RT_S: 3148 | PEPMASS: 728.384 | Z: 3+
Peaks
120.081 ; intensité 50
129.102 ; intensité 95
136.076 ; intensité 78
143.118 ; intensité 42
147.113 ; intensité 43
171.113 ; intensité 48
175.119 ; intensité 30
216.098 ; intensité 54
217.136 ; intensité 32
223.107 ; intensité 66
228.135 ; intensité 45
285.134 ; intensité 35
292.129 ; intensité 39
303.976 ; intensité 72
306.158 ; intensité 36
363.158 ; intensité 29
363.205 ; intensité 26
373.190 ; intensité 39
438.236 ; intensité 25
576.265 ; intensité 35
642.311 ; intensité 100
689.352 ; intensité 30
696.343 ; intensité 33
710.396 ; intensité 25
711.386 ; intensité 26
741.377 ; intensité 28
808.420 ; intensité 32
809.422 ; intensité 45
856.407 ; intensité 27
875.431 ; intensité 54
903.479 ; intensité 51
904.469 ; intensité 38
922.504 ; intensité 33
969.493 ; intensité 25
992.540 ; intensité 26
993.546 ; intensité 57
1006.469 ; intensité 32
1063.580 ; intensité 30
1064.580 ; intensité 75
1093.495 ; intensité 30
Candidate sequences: not identified

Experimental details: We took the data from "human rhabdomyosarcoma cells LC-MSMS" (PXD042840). The origin of the sample is Homo sapiens. Experimental condition: strain: RD cell line; EV-A71 strain H; material: cells; medium: DMEM with 2% FBS; treatment: EV-A71 infection + Pien Tze Huang; dose: 20 µg/mL Pien Tze Huang; MOI 0.01; time: 24 h. Digestion was done with trypsin. Instrument and fragmentation method: Q Exactive HF, HCD.